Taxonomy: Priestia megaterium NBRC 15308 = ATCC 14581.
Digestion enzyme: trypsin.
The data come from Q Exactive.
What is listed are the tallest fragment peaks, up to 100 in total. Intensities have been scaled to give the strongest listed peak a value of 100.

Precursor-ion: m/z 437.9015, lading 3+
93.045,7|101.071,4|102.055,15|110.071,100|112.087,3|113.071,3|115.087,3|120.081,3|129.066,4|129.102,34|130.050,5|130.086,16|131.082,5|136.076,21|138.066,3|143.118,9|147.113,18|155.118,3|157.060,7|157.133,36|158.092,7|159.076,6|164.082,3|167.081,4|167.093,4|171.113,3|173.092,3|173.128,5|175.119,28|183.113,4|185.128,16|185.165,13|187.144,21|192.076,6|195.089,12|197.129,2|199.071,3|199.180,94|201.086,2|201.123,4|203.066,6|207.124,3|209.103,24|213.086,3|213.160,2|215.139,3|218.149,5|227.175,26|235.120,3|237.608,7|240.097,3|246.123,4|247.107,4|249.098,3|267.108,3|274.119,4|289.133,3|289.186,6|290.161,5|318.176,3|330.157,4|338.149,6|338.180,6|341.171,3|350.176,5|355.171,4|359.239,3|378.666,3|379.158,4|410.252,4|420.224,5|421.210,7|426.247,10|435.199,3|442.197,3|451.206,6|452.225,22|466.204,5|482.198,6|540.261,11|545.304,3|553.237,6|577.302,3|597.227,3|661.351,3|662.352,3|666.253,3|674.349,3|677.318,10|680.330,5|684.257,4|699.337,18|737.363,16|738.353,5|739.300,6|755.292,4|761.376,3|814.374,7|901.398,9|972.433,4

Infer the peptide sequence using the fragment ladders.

The 3+ precursor at m/z 437.9015 corresponds to a neutral mass of 1310.683 Da.

The y-ion series, read from the C-terminus, with a start of 19.018 (water plus a proton):
y1 147.113: +128.095 = K
y2 218.149: +71.036 = A
y3 289.186: +71.037 = A
y4 426.247: +137.061 = H
y ion 699.337: +273.090 = residues not identified by this step
y ion 814.374: +115.037 = D
y ion 901.398: +87.024 = S
y ion 972.433: +71.035 = A
Subtracting the last y ion from MH+: 339.26 = residues not identified by this step

Together the steps give <339.26>ASD<273.090>HAAK, with each open stretch written as its mass.

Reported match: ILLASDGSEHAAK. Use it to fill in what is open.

ILL weighs 339.252, for the gap of 339.26.
GSE weighs 273.096, for the gap of 273.090.
The whole peptide comes to 1310.683 Da, against 1310.683 measured.

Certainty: confident, 99%
Peaks accounted for:
110.07,Imm-H
199.18,a2
129.10,y1-H2O
227.18,b2
147.11,y1
699.34,y7
130.09,y1-NH3
102.06,Imm-E
426.25,y4
901.40,y9
814.37,y8
451.21,y9++
289.19,y3
350.18,y7++
218.15,y2
972.43,y10
201.12,y2-NH3
442.20,y9-H2O++
341.17,y7-H2O++